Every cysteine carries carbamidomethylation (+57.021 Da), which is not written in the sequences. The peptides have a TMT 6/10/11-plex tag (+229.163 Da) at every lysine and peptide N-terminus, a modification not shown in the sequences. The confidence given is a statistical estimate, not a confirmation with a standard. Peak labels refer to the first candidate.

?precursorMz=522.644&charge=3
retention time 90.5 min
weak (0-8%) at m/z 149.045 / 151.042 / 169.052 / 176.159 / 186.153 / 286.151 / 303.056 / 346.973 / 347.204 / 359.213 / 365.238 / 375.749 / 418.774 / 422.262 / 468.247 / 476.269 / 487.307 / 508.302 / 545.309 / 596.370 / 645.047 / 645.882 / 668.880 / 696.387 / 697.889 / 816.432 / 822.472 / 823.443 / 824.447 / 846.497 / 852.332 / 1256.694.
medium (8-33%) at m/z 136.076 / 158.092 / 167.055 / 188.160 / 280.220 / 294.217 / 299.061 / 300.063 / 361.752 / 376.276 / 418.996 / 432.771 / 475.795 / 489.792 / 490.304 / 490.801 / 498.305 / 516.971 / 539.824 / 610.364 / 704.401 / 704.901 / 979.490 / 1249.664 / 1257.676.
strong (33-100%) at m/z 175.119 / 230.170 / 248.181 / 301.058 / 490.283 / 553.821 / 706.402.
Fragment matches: y1 175.119, y3 347.204, y7 816.432, y8 979.490, b1++ 294.217, b2++ 375.749, b3++ 432.771, b4++ 489.792, b5++ 553.821, b6++ 610.364, b7++ 645.882, y1-NH3 158.092, b5-NH3++ 545.309, parent-NH3+++ 516.971, immonium Y 136.076, intact tag 230.170
What it could be:
  KYNNQLATR [0.99]
Modifications: only the fixed ones; Source protein: Integrin alpha-V (ITGAV, P06756); Location: 233-241

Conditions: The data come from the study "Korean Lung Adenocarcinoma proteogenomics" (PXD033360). Organism(s): Homo sapiens. Sample conditions: material: lung tissue; clinical group: never-smoker lung adenocarcinoma without EGFR or ALK alteration; extract: tryptic peptides, high-pH reversed-phase fraction, global proteome; fraction: 17. The proteins had been digested by trypsin. Fragmentation by HCD; spectra measured on Q Exactive.